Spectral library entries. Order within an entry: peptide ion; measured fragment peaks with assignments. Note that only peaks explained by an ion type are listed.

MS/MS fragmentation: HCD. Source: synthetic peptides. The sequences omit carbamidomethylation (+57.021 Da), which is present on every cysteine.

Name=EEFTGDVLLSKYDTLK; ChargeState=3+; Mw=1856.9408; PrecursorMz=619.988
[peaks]
120.081;64%(immonium F)  129.102;24%(y1-H2O)  136.076;6%(immonium Y)  147.113;17%(y1)  187.108;8%(int(DV-CO))
187.144;27%(int(TL-CO))  215.103;19%(int(DV))  215.139;26%(int(TL))  221.128;25%(int(FT-CO))  231.097;17%(a2)
241.082;16%(b2-H2O)  249.123;16%(int(FT))  259.092;18%(b2)  328.188;6%(int(DVL))  361.244;8%(y3)
388.150;8%(b3-H2O)  489.198;13%(b4-H2O)  533.959;13%(y14^3)  590.354;11%(y10^2)  639.335;6%(y5)
647.866;11%(y11^2)  676.377;100%(y12^2)  717.897;6%(y13-H2O^2)  726.901;87%(y13^2)  791.431;7%(y14-H2O^2)
800.436;50%(y14^2)  854.461;14%(y7)  967.543;10%(y8)  1080.631;6%(y9)
Conf.: 99%

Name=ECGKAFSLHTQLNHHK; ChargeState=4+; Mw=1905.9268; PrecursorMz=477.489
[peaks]
110.071;2%(immonium H)  120.081;4%(immonium F)  129.102;4%(y1-H2O)  147.113;2%(y1)  338.847;2%(y8^3)
439.238;2%(y7^2)  445.229;2%(y15^4)  447.210;6%(b8^2)  472.986;100%(precursor-H2O^4)  473.237;100%(precursor-NH3^4)
498.758;2%(y8-H2O^2)  507.765;4%(y8^2)  528.225;4%(b5-H2O)  539.958;5%(y14^3)  564.307;1%(y9^2)
587.616;4%(b15^3)  593.303;3%(y15^3)  607.820;3%(y10^2)  621.283;1%(b11-H2O^2)  716.872;1%(y12^2)
Conf.: 99%

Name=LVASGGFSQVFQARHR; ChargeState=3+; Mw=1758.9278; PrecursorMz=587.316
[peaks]
120.081;2%(immonium F)  175.119;2%(y1)  185.165;24%(a2)  213.160;14%(b2)  284.197;2%(b3)
564.805;3%(y9^2)  581.309;2%(precursor-H2O^3)  638.337;2%(y10^2)  666.849;4%(y11^2)  695.361;12%(y12^2)
738.876;21%(y13^2)  765.389;4%(y14-H2O^2)  774.395;100%(y14^2)  823.930;6%(y15^2)
Conf.: 99%